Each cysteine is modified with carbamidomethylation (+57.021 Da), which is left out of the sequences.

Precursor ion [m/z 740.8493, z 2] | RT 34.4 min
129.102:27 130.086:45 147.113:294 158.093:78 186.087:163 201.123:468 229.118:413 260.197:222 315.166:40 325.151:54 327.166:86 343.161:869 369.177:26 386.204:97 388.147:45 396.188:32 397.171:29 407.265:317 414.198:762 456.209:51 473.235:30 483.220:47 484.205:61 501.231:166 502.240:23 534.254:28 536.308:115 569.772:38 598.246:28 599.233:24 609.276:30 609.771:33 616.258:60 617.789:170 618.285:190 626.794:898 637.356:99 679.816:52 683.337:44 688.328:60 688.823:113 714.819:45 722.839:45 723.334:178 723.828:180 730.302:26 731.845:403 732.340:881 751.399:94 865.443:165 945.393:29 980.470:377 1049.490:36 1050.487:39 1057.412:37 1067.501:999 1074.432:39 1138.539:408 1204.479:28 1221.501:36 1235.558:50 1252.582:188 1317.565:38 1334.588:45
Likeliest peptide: DLNASDNNTEFLK
Chance of being right: 99%
Modifications: none | Calculated monoisotopic mass: 1479.6842 Da | Share of listed intensity explained: 91% | Precursor neutral mass: 1479.684 Da | Order not shown by the fragments: none
Fragment matches:
y(1)	147.113
y(2)	260.197
y(3)	407.265
y(4)	536.308
y(5)	637.356
y(6)	751.399
y(7)	865.443
y(8)	980.470
y(9)	1067.501
y(9) 2+	534.254
y(10)	1138.539
y(10) 2+	569.772
y(11)	1252.582
y(11) 2+	626.794
y(12) 2+	683.337
b(2)	229.118
b(3)	343.161
b(4)	414.198
b(5)	501.231
b(6)	616.258
b(7)	730.302
b(9)	945.393
b(10)	1074.432
b(11)	1221.501
b(12)	1334.588
y(1)-H2O	129.102
y(1)-NH3	130.086
y(9)-H2O	1049.490
y(11)-NH3	1235.558
y(11)-H2O 2+	617.789
y(11)-NH3 2+	618.285
b(3)-H2O	325.151
b(4)-H2O	396.188
b(4)-NH3	397.171
b(5)-H2O	483.220
b(5)-NH3	484.205
b(6)-H2O	598.246
b(6)-NH3	599.233
b(10)-NH3	1057.412
b(11)-NH3	1204.479
b(12)-NH3	1317.565
a(2)	201.123
a(3)	315.166
a(4)	386.204
a(5)	473.235
parent-H2O 2+	731.845
parent-NH3 2+	732.340
int. NA-CO	158.093
int. NA	186.087
int. NASD	388.147
y(9)-H2O iso1	1050.487

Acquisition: Experimental condition: run type: standard. Fragmentation = HCD. The sample consists of synthetic peptides.